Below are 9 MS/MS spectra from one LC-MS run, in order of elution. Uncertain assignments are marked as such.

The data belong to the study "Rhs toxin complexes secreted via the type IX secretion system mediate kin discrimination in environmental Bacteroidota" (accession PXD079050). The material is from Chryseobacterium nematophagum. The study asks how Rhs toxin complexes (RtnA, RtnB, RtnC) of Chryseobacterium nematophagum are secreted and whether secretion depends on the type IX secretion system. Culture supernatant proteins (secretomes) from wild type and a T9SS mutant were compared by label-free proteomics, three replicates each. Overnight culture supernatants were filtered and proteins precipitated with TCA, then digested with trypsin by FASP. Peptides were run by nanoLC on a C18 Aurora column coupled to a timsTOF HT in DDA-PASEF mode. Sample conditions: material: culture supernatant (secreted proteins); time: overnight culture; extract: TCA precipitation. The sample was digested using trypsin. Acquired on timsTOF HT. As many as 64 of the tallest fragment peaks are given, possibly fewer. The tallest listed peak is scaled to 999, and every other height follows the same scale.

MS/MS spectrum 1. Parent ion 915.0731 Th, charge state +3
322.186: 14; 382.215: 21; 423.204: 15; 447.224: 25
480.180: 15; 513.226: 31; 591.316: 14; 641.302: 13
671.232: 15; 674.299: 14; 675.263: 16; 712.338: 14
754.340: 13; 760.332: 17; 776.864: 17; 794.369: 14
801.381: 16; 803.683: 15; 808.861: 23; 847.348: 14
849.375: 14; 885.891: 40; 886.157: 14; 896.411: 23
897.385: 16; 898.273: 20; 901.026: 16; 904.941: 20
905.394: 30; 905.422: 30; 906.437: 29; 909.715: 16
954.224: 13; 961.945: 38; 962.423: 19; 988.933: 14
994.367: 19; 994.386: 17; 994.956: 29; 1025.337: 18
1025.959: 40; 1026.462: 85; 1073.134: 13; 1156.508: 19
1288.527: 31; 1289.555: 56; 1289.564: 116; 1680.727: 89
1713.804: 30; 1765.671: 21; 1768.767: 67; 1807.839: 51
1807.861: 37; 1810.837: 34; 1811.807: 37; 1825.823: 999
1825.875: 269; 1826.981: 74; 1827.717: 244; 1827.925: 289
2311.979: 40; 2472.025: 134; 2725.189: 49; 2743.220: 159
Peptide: GTIC(cam)NM(ox)GAEIGATTSTFGYDDSM(ox)RR (prob. 60%)
Neutral mass: 2742.197 Da
Assigned peaks:
| m/z | ion |
|---|---|
| 675.26 | b6-H2O+ |
| 961.95 | y17++ |
| 988.93 | y18-NH3++ |
| 1025.96 | y19++ |
| 1026.46 | y19++ iso1 |
| 1156.51 | y21++ |
| 1680.73 | y15+ |
| 1768.77 | b18-NH3+ |
| 2311.98 | y21+ |
| 2472.03 | y22+ |

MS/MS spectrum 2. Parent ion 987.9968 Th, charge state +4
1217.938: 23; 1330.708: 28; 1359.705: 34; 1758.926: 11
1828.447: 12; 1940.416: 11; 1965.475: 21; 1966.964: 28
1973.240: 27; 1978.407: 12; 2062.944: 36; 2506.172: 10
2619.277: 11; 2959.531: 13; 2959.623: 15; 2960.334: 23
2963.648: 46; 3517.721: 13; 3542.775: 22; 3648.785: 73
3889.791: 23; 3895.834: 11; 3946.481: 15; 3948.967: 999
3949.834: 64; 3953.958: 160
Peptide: YEITNTGKNPLVISEVKPGC(cam)GC(cam)TAPDFTKEPIMPGK (prob. 60%)
Neutral mass: 3947.958 Da
Assigned peaks:
| m/z | ion |
|---|---|
| 1330.71 | b12+ |
| 1359.71 | y12+ |
| 1758.93 | b16+ |
| 2062.94 | y19+ |
| 2506.17 | y23+ |
| 2619.28 | y24+ |
| 3517.72 | b32+ |
| 3648.79 | b33+ |
| 3948.97 | precursor+ |

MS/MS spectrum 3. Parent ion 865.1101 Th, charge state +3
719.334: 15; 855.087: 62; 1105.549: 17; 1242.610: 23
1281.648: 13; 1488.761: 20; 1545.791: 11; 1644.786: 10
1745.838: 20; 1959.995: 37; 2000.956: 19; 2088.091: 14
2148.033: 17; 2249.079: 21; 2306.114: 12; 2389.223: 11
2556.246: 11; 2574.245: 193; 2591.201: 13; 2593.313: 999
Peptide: FGTAEKPINFVFHGGSGSTLEEIR (prob. 90%)
Modified residues: none
Share of listed intensity explained: 73%
Bond coverage: 7 of 23
Neutral mass: 2592.308 Da
Assigned peaks:
| m/z | ion |
|---|---|
| 1242.61 | y12+ |
| 1488.76 | b13+ |
| 1545.79 | b14+ |
| 1960.00 | y18+ |
| 2088.09 | y19+ |
| 2306.11 | b22+ |
| 2389.22 | y22+ |
| 2593.31 | precursor+ |

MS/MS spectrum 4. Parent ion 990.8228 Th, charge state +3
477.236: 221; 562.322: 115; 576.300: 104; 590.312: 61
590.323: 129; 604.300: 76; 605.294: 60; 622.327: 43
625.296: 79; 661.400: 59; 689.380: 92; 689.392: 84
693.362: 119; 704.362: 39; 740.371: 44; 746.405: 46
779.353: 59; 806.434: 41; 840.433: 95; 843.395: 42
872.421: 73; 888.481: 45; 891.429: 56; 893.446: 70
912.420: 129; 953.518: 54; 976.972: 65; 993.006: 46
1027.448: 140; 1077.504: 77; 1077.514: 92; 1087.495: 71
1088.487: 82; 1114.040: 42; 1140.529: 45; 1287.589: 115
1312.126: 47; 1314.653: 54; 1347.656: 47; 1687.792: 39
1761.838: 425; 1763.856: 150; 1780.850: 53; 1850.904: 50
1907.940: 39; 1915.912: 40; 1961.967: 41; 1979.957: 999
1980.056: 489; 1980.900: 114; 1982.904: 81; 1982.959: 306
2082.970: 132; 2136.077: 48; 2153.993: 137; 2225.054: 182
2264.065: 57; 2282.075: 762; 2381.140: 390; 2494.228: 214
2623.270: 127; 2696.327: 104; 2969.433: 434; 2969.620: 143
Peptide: IYAELVGAAMTADAYHMTAPHPDGVGAIK (prob. 90%)
Modified residues: none
Share of listed intensity explained: 40%
Bond coverage: 10 of 28
Neutral mass: 2969.447 Da
Assigned peaks:
| m/z | ion |
|---|---|
| 477.24 | b4+ |
| 562.32 | a5+ |
| 590.32 | b5+ |
| 689.39 | b6+ |
| 746.41 | b7+ |
| 888.48 | b9+ |
| 1077.51 | y21++ |
| 1312.13 | y26++ |
| 1347.66 | y27++ |
| 1761.84 | y17-H2O+ |
| 1850.90 | y18+ |
| 1980.90 | b19+ |
| 2082.97 | y20+ |
| 2153.99 | y21+ |
| 2225.05 | y22+ |
| 2264.07 | y23-H2O+ |
| 2282.08 | y23+ |
| 2381.14 | y24+ |
| 2494.23 | y25+ |
| 2623.27 | y26+ |

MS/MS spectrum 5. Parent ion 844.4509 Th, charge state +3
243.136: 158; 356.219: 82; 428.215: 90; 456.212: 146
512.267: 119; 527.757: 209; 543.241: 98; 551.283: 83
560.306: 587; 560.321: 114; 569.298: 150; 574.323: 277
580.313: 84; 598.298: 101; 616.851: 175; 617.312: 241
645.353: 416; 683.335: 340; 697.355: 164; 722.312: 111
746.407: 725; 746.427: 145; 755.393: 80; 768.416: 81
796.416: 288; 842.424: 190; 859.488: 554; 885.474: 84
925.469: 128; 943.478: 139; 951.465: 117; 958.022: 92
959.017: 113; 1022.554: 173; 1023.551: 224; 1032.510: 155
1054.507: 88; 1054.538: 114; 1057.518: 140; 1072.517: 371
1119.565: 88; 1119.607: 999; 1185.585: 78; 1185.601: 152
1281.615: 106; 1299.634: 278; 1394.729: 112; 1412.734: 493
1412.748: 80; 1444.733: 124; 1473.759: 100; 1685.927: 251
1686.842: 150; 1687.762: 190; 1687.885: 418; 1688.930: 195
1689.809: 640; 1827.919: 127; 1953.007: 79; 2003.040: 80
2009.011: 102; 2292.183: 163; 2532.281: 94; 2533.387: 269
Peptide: IELSSSPQTEINLPYITATATGPK (prob. 99%)
Modified residues: none
Share of listed intensity explained: 56%
Bond coverage: 14 of 23
Neutral mass: 2530.331 Da
Assigned peaks:
| m/z | ion |
|---|---|
| 243.14 | b2+ |
| 356.22 | b3+ |
| 456.21 | PQTE internal |
| 512.27 | b5-H2O+ |
| 560.31 | y11++ |
| 569.30 | PQTEI internal |
| 574.32 | y6+ |
| 616.85 | y12++ |
| 617.31 | b6+ |
| 645.35 | y7+ |
| 683.34 | PQTEIN internal |
| 746.41 | y8+ |
| 842.42 | b8+ |
| 859.49 | y9+ |
| 925.47 | b9-H2O+ |
| 943.48 | b9+ |
| 958.02 | y18++ |
| 1022.55 | y10+ |
| 1054.51 | b10-H2O+ |
| 1072.52 | b10+ |
| 1119.61 | y11+ |
| 1185.60 | b11+ |
| 1281.62 | b12-H2O+ |
| 1299.63 | b12+ |
| 1394.73 | b13-H2O+ |
| 1412.73 | b13+ |

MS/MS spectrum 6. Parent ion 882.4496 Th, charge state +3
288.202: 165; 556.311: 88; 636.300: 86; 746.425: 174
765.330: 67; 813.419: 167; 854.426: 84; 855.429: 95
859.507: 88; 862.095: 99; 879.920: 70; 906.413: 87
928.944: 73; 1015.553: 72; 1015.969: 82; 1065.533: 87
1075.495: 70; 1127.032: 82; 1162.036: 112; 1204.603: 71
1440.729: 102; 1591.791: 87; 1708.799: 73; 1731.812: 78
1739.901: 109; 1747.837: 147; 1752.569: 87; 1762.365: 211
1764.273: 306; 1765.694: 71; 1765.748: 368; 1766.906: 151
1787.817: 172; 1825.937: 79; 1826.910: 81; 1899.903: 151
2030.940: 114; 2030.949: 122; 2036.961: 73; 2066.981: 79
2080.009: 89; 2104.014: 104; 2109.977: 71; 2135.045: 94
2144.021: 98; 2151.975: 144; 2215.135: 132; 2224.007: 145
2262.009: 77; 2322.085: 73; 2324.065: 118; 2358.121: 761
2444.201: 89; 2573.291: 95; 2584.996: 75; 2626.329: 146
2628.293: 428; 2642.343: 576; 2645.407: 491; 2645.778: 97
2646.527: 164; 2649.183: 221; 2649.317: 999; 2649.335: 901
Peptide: AMIDRGFDIVSGGTDNHLMLVDLR (prob. 90%)
Modified residues: none
Share of listed intensity explained: 19%
Bond coverage: 8 of 23
Neutral mass: 2644.327 Da
Assigned peaks:
| m/z | ion |
|---|---|
| 288.20 | y2+ |
| 746.43 | y6+ |
| 859.51 | y7+ |
| 906.41 | b8+ |
| 1015.97 | b19++ |
| 1440.73 | y13+ |
| 1739.90 | y16+ |
| 1899.90 | b18+ |
| 2030.94 | b19+ |
| 2144.02 | b20+ |
| 2215.14 | y20+ |
| 2358.12 | b22+ |

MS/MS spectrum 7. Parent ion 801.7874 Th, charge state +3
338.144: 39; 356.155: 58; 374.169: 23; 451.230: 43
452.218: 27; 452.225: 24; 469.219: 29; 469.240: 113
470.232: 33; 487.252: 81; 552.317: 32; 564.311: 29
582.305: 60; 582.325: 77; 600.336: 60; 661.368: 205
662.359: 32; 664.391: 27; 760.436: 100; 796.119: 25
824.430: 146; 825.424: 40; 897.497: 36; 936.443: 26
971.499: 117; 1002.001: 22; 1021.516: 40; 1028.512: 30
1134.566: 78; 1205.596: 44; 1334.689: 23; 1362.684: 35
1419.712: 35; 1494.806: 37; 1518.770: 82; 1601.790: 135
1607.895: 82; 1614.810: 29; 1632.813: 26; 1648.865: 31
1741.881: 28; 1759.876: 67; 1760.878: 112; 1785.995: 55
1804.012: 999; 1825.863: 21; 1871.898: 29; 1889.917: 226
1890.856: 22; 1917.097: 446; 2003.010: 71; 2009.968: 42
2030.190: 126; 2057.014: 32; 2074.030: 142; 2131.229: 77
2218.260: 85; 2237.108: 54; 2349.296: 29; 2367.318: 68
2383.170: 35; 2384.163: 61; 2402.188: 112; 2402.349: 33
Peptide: ANSTIIPVINQIELHPLFQQK (prob. 90%)
Modified residues: none
Share of listed intensity explained: 48%
Bond coverage: 9 of 20
Neutral mass: 2402.340 Da
Assigned peaks:
| m/z | ion |
|---|---|
| 356.16 | b4-H2O+ |
| 374.17 | b4+ |
| 469.24 | b5-H2O+ |
| 487.25 | b5+ |
| 552.32 | PVINQ internal |
| 582.33 | b6-H2O+ |
| 600.34 | b6+ |
| 760.44 | y6+ |
| 897.50 | y7+ |
| 1494.81 | y12+ |
| 1607.90 | y13+ |
| 1786.00 | y15-H2O+ |
| 1804.01 | y15+ |
| 1917.10 | y16+ |
| 2030.19 | y17+ |
| 2131.23 | y18+ |
| 2218.26 | y19+ |
Probably co-isolated: EGIHAQQKEPMIGVNQELAYFYPELFR/4 at m/z 802.65, with y4+ 564.31, y5+ 661.37, y6+ 824.43, y7+ 971.50, y8+ 1134.57, y9+ 1205.60, b12+ 1362.68, b13+ 1419.71, b14+ 1518.77, b15+ 1632.81, b16+ 1760.88, b17+ 1889.92, b18+ 2003.01, b19+ 2074.03, b20+ 2237.11, b21+ 2384.16

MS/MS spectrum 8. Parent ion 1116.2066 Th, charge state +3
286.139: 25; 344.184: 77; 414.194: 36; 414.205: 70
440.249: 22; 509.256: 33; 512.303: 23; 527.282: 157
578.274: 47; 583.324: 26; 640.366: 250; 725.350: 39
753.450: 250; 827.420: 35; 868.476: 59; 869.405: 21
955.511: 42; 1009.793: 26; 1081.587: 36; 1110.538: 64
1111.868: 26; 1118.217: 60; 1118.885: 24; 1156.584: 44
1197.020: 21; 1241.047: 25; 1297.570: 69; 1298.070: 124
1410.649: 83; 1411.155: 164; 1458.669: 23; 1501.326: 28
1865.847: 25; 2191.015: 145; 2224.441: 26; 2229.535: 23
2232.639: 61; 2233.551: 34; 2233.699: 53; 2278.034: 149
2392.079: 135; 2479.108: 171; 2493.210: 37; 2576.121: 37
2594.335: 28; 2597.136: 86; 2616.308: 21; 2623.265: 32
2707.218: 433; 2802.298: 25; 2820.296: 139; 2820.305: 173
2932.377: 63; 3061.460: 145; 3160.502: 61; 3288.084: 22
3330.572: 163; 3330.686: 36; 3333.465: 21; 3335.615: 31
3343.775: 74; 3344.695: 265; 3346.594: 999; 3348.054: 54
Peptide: DAVQLLIDSNSPDLEDSFYKELEFGTGGMR (prob. 90%)
Modified residues: none
Share of listed intensity explained: 67%
Bond coverage: 13 of 29
Neutral mass: 3345.598 Da
Assigned peaks:
| m/z | ion |
|---|---|
| 286.14 | b3+ |
| 414.19 | b4+ |
| 527.28 | b5+ |
| 578.27 | y6+ |
| 640.37 | b6+ |
| 753.45 | b7+ |
| 868.48 | b8+ |
| 955.51 | b9+ |
| 1156.58 | b11+ |
| 1297.57 | y23++ |
| 1298.07 | y23++ iso1 |
| 1410.65 | y25++ |
| 1411.16 | y25++ iso1 |
| 1458.67 | y26-NH3++ |
| 1865.85 | y16+ |
| 2191.02 | y19+ |
| 2278.03 | y20+ |
| 2392.08 | y21+ |
| 2479.11 | y22+ |
| 2493.21 | b22+ |
| 2576.12 | y23-H2O+ |
| 2707.22 | y24+ |
| 2802.30 | y25-H2O+ |
| 2820.31 | y25+ |
| 3061.46 | y27+ |
| 3160.50 | y28+ |
| 3346.59 | precursor+ |

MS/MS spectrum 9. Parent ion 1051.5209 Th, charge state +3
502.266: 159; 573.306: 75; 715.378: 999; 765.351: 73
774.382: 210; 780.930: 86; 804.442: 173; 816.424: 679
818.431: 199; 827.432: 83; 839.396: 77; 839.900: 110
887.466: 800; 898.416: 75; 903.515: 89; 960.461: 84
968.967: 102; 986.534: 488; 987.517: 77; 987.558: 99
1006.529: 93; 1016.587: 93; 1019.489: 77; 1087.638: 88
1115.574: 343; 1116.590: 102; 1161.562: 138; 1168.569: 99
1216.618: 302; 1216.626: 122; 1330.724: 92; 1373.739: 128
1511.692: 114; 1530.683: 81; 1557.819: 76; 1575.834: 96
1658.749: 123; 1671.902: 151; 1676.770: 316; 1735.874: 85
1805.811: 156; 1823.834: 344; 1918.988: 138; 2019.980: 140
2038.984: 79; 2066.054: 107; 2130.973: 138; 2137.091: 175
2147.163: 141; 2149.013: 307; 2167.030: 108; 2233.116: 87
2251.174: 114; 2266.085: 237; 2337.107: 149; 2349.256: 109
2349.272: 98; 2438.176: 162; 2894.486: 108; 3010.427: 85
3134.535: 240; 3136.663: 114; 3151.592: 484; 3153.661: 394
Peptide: GILSMANSGPNTNGSQFFITEVATPWLDGK (prob. 90%)
Modified residues: none
Share of listed intensity explained: 54%
Bond coverage: 12 of 29
Neutral mass: 3151.541 Da
Assigned peaks:
| m/z | ion |
|---|---|
| 502.27 | b5+ |
| 573.31 | b6+ |
| 715.38 | y6+ |
| 774.38 | b8+ |
| 816.42 | y7+ |
| 887.47 | y8+ |
| 986.53 | y9+ |
| 1115.57 | y10+ |
| 1161.56 | y21++ |
| 1216.62 | y11+ |
| 1511.69 | b16-H2O+ |
| 1658.75 | b17-H2O+ |
| 1676.77 | b17+ |
| 1805.81 | b18-H2O+ |
| 1823.83 | b18+ |
| 2019.98 | b20-H2O+ |
| 2149.01 | b21-H2O+ |
| 2167.03 | b21+ |
| 2266.09 | b22+ |
| 2337.11 | b23+ |
| 2438.18 | b24+ |